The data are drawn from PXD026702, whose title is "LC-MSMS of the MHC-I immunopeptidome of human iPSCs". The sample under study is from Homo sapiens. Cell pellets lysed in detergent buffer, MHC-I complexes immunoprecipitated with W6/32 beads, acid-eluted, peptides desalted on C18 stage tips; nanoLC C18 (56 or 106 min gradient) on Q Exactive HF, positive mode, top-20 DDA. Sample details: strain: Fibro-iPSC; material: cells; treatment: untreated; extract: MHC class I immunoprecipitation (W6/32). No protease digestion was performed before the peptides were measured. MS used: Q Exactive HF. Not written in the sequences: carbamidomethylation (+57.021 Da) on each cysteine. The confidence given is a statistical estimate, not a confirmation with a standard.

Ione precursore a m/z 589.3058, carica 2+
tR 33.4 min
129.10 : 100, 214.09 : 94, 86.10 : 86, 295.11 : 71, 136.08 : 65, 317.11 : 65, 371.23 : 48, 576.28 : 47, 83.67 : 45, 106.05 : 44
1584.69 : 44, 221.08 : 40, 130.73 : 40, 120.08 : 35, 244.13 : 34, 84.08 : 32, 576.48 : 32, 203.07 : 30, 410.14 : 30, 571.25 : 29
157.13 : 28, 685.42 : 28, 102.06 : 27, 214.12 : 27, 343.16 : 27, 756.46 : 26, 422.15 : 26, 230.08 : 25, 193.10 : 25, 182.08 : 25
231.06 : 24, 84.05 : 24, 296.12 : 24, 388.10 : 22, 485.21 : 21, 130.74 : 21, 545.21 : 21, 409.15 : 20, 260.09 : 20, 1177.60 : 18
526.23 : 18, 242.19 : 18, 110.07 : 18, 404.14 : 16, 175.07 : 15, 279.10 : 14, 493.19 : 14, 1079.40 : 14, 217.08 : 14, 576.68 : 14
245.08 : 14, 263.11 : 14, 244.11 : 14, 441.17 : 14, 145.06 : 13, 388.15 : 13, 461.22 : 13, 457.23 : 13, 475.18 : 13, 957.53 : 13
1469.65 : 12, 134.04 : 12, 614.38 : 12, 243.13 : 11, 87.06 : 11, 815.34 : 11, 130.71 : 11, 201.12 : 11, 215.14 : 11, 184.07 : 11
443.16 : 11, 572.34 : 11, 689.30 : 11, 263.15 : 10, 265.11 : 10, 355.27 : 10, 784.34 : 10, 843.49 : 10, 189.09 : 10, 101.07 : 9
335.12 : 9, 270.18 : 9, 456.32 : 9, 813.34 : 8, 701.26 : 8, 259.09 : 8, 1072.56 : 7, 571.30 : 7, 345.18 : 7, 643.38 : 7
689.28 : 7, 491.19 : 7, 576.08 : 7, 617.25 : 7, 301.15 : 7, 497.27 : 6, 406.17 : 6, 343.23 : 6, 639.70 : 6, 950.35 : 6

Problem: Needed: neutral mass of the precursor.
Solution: 1176.597 Da = 2 × (m/z − 1.00728).

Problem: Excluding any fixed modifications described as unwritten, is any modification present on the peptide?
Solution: No modifications to list.

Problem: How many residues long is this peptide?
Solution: 13 residues in total.

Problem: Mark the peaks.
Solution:
106.05: y(1) +S
221.08: y(2) +D
335.12: y(4) +GG
422.15: y(5) +S
493.19: y(6) +A
242.19: b(2) +IK
355.27: b(3) +I
456.32: b(4) +T
614.38: b(6) +SA
685.42: b(7) +A
756.46: b(8) +A
843.49: b(9) +S
957.53: b(11) +GG
1072.56: b(12) +D
203.07: y(2)-H2O
260.09: y(3)-H2O
317.11: y(4)-H2O
404.14: y(5)-H2O
475.18: y(6)-H2O
617.25: y(8)-H2O
1177.60: prec
214.12: AAA internal
230.08: GGD internal
301.15: SAAA internal
343.23: KIT internal
84.08: Imm-K-NH3
86.10: Imm-L/I

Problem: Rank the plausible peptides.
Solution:
- IKITSAAASGGDS (prob. 99%)